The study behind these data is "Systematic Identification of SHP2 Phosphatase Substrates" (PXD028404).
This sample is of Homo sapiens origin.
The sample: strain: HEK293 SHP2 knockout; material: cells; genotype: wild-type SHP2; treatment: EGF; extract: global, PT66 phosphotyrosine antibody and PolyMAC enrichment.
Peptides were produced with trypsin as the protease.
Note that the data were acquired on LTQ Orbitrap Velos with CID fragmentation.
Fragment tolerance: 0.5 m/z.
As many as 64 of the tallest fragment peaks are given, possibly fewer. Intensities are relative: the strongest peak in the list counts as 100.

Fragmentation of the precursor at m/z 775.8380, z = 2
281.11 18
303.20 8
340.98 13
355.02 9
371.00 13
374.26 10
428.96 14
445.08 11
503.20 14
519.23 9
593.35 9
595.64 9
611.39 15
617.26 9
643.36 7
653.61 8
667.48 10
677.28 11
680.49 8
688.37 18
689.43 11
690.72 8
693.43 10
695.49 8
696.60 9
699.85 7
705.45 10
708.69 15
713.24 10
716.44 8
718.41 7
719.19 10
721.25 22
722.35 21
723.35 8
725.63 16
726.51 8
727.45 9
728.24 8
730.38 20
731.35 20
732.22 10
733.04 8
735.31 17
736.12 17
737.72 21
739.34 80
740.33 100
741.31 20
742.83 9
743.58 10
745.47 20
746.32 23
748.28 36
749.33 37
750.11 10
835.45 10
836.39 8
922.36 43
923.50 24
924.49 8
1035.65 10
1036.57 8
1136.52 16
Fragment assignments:
y3 +GAR: 303.20
y4 +A: 374.26
y5 +Y(ph): 617.26
y6 +A: 688.37
y7 +M(ox): 835.45
y8 +S: 922.36
y9 +L: 1035.65
y10 +T: 1136.52
y15++: 740.33
b9: 716.44
b8-H2O: 611.39
y6 13C: 689.43
y8 13C: 923.50
y9 13C: 1036.57
Call: AGAGSATLSM(ox)AY(ph)AGAR
Chance of being right: 0.99
Could also be: none
PTMs: oxidation on M10 and phosphorylation on Y12 | Elemental formula: C60H100N19O25PS | Theoretical neutral mass: 1549.6596 Da | Cleavages seen: 9 of 15 | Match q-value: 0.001 | Source protein: Malate dehydrogenase, mitochondrial (MDH2, P40926) | Position in protein: 242-257